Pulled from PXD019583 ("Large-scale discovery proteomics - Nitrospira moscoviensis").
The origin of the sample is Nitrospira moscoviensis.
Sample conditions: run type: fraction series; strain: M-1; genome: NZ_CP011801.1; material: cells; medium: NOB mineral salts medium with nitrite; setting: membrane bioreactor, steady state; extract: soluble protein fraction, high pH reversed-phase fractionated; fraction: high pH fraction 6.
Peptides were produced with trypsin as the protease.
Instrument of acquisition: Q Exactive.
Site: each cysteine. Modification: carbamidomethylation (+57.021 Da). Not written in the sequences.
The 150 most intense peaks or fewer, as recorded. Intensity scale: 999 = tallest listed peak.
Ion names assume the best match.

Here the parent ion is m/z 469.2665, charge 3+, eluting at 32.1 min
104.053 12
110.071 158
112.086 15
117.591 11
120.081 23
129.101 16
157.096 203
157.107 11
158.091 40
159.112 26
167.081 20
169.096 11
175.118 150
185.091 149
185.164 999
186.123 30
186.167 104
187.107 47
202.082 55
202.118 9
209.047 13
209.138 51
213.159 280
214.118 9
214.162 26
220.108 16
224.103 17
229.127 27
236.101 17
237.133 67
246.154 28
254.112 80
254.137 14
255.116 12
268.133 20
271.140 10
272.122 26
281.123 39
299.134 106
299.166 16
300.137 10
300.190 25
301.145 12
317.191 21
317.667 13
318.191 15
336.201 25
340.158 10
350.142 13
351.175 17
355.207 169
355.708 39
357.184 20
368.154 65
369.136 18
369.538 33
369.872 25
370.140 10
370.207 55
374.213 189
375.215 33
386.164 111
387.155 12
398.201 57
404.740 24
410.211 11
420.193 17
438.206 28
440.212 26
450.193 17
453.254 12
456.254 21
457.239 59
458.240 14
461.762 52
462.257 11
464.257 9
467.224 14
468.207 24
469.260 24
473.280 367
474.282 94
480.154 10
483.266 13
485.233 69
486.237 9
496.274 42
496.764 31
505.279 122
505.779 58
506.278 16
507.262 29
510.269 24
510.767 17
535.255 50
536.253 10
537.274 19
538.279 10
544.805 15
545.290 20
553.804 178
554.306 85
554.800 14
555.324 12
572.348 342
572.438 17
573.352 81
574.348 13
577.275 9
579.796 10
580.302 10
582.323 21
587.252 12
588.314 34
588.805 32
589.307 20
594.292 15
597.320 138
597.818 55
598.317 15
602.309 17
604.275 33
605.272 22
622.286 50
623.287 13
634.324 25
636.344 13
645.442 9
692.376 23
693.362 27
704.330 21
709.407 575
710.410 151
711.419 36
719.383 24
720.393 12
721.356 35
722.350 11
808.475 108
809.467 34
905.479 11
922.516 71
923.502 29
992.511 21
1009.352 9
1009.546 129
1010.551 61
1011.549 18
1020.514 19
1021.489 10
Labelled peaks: y1 = 175.118, y2 = 246.154, y3 = 317.191, y4 = 374.213, y5 = 473.280, y6 = 572.348, y7 = 709.407, y7++ = 355.207, y8 = 808.475, y8++ = 404.740, y9 = 922.516, y9++ = 461.762, y10 = 1009.546, y10++ = 505.279, y11++ = 553.804, y11+++ = 369.538, y12++ = 597.320, b2 = 213.159, b3 = 300.190, y1-H2O = 157.107, y1-NH3 = 158.091, y2-NH3 = 229.127, y4-NH3 = 357.184, y5-NH3 = 456.254, y6-NH3 = 555.324, y7-NH3 = 692.376, y9-NH3++ = 453.254, y10-H2O++ = 496.274, y10-NH3++ = 496.764, y11-NH3++ = 545.290, y12-H2O++ = 588.314, y12-NH3++ = 588.805, b6-H2O = 580.302, a2 = 185.164, int(VG-CO) = 129.101, int(VG) = 157.096, int(VS-CO) = 159.112, int(SP-H2O) = 167.081, int(VS-H2O) = 169.096, int(SP) = 185.091, int(NV-CO) = 186.123, int(VS) = 187.107, int(SN) = 202.082, int(VH-CO) = 209.138, int(NV) = 214.118, int(VH) = 237.133, int(SPS-H2O) = 254.112, int(SPS) = 272.122, int(PSN-H2O) = 281.123, int(PSN) = 299.134, int(VHV) = 336.201, int(NVH) = 351.175, int(SPSN) = 386.164, int(PSNV) = 398.201, int(SNVH) = 438.206, int(PSNVHV) = 634.324, imm(H) = 110.071, imm(R-NH3) = 112.086, a2 isotope = 186.167, b2 isotope = 214.162, int(SPS-H2O) isotope = 255.116, int(PSN) isotope = 300.137, y7++ isotope = 355.708, y11+++ isotope = 369.872, y4 isotope = 375.215, y5 isotope = 474.282, y10++ isotope = 505.779, y10++ 2nd isotope = 506.278, y11++ isotope = 554.306, y6 isotope = 573.352, y12-NH3++ isotope = 589.307, y12++ isotope = 597.818, y12++ 2nd isotope = 598.317, y7 isotope = 710.410, y7 2nd isotope = 711.419, y10 isotope = 1010.551, y10 2nd isotope = 1011.549
Likeliest peptide: LVSPSNVHVVGAAR (very high)
PTMs: none; Formula: C61H104N20O18; Monoisotopic mass: 1404.7837 Da; Precursor mass error: -4.3 ppm; Share of listed intensity explained: 82%; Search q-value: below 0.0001; Measured neutral mass: 1404.778 Da; Order not fixed by the main ion series: L1-V2